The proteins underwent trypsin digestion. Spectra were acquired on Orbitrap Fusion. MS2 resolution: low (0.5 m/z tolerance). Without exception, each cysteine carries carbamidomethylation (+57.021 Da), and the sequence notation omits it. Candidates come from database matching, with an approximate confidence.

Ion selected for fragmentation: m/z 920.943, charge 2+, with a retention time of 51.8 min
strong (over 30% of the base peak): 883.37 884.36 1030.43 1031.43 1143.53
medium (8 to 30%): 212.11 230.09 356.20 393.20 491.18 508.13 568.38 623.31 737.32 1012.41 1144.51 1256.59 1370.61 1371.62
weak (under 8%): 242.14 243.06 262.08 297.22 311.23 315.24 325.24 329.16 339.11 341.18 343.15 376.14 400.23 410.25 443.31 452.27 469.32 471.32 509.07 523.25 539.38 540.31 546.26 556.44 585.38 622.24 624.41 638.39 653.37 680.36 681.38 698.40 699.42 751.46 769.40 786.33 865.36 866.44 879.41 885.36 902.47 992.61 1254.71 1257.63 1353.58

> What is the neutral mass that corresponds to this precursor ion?
1839.871 Da, obtained as 2 × (m/z − 1.00728).

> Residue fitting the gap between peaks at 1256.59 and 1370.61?
Subtraction gives 114.02, which matches the residue mass of asparagine (N) (114.04).

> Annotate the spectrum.
212.11 b3-18 | 230.09 b3 | 262.08 y2 | 315.24 a4 | 325.24 b4-18 | 343.15 b4 | 376.14 y3-17 | 393.20 y3 | 443.31 a5 | 471.32 b5 | 491.18 y4-17 | 508.13 y4 | 509.07 y4 iso1 | 568.38 b6-17 | 585.38 b6 | 623.31 y5 | 624.41 y5 iso1 | 680.36 b7-18 | 681.38 b7-17 | 698.40 b7 | 699.42 b7 iso1 | 786.33 y6 | 865.36 y7-18 | 866.44 y7-18 iso1 | 883.37 y7 | 884.36 y7 iso1 | 1012.41 y8-18 | 1030.43 y8 | 1031.43 y8 iso1 | 1143.53 y9 | 1144.51 y9 iso1 | 1256.59 y10 | 1257.63 y10 iso1 | 1353.58 y11-17 | 1370.61 y11 | 1371.62 y11 iso1

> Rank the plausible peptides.
AASLQNLIFPYDDMDK
Confidence: 0.99

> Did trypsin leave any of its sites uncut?
Zero.

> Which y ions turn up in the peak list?
y2, y3, y4, y5, y6, y7, y8, y9, y10 and y11.